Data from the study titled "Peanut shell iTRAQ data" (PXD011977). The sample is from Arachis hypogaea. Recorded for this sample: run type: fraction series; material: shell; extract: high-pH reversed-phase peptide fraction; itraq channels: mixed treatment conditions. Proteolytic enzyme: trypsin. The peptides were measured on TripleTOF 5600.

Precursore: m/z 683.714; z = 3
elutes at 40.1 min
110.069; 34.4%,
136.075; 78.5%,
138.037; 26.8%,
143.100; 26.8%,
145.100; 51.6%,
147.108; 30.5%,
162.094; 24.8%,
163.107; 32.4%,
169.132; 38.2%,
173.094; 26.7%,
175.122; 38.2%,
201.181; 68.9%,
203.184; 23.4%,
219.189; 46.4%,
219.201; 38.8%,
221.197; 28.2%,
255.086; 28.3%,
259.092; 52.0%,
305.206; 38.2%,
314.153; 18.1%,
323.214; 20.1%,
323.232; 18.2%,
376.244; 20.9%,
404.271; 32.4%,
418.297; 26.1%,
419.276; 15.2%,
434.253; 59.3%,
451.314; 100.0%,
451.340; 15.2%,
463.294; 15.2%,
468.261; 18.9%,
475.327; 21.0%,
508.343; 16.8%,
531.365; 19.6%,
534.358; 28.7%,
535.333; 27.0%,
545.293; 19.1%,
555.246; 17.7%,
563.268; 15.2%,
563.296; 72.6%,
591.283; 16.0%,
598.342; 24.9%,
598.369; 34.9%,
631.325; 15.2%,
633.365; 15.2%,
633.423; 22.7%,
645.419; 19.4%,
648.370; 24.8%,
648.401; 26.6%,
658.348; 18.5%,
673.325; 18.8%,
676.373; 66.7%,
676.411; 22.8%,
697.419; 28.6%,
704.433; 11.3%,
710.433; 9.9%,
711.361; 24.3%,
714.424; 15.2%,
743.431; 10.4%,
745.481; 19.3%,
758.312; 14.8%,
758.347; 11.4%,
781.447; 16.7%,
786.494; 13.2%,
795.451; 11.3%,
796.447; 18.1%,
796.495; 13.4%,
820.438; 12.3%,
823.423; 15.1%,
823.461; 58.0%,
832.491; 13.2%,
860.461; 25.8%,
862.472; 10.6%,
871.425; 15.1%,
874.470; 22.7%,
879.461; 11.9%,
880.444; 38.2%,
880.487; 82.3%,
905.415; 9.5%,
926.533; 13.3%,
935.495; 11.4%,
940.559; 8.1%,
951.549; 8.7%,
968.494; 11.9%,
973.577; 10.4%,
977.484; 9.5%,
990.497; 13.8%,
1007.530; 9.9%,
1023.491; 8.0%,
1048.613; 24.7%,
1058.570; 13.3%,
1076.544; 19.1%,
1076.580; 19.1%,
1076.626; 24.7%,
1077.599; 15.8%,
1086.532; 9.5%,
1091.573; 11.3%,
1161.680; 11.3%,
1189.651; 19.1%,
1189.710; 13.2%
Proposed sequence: (+304.21)-EELFGPVLYVM(+15.99)K(+304.21)
Estimated confidence: near certain
Alternatives: none close
Modifications: an iTRAQ 8-plex tag on the N-terminus, oxidation on M11 and an iTRAQ 8-plex tag on K12 | Chemical formula: C82[13C]14H153N19[15N]2O25S | Explained intensity: 27%
Peak labels: 136.075: imm Y, 434.253: b1, 451.314: y1, 545.293: b2-H2O, 563.296: b2, 598.342: y2, 633.423: y3-CH4SO, 676.373: b3, 697.419: y3, 795.451: a4, 823.461: b4, 862.472: b5-H2O, 880.487: b5, 973.577: y5, 1058.570: b7-H2O, 1076.580: b7